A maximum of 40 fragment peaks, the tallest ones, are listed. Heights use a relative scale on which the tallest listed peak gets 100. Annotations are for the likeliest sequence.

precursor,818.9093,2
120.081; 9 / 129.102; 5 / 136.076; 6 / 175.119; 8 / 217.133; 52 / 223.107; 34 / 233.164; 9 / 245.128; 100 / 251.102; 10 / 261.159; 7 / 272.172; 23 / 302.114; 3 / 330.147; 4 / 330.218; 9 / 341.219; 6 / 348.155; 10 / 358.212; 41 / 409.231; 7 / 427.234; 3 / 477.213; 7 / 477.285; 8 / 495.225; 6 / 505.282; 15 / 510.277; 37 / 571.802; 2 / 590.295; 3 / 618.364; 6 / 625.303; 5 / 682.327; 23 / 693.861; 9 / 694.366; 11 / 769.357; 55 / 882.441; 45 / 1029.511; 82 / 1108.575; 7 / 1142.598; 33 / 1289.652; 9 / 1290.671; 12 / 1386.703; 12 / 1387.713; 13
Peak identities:
120.081	imm F
136.076	imm Y
175.119	y(1)
217.133	int PF-CO
223.107	a(2)
233.164	int FI-CO
245.128	int PF
251.102	b(2)
261.159	int FI
272.172	y(2)
330.147	b(3)-H2O
348.155	b(3)
358.212	int PFI
409.231	y(3)
477.213	b(4)-H2O
495.225	b(4)
505.282	int PFIF
510.277	y(4)
571.802	y(10) 2+
590.295	b(5)-H2O
618.364	int PFIFL
625.303	y(5)
682.327	y(6)
693.861	y(12) 2+
694.366	y(12) 2+ M+1
769.357	y(7)
882.441	y(8)
1029.511	y(9)
1142.598	y(10)
1289.652	y(11)
1386.703	y(12)
1387.713	y(12) M+1
Best match: SYPFIFLSGDTHPR
Probability correct: 99%
Mods: none
Monoisotopic mass: 1635.8045 Da
Precursor error: -0.3 ppm
Explained intensity: 93%
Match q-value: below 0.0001
Measured neutral mass: 1635.804 Da
Order not fixed by the main ion series: S1-Y2

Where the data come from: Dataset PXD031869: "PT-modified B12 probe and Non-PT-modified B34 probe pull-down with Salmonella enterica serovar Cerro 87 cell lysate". Species sampled: Salmonella enterica subsp. enterica serovar Cerro. Digestion of the proteins employed trypsin. Spectra were acquired on Q Exactive.